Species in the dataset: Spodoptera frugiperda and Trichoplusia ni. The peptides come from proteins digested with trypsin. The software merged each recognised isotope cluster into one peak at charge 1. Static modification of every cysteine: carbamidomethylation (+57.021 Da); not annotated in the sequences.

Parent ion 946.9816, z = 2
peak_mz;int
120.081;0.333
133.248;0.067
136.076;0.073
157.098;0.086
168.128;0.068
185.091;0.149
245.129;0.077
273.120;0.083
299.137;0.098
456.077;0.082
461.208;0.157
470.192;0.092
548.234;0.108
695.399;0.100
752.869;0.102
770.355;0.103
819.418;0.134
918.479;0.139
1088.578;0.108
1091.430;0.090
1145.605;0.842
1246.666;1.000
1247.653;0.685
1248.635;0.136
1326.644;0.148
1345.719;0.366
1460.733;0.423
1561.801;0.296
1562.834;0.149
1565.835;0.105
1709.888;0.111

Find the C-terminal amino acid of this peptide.
Arginine (R).

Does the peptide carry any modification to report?
Nope.

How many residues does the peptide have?
18 residues.

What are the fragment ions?
819.418  y7
918.479  y8 +V
1088.578  y10 +GL
1145.605  y11 +G
1246.666  y12 +T
1345.719  y13 +V
1460.733  y14 +D
1561.801  y15 +T
185.091  b2 +SP
548.234  b5 +FTD
157.098  a2
245.129  internal PF
120.081  F immonium

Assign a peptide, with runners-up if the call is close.
SPFTDVTGGLVSQQMLGR
Confidence in the match: very strong, 99%

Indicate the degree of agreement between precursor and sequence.
The theoretical m/z is 946.9804, which gives an error of +1.3 ppm.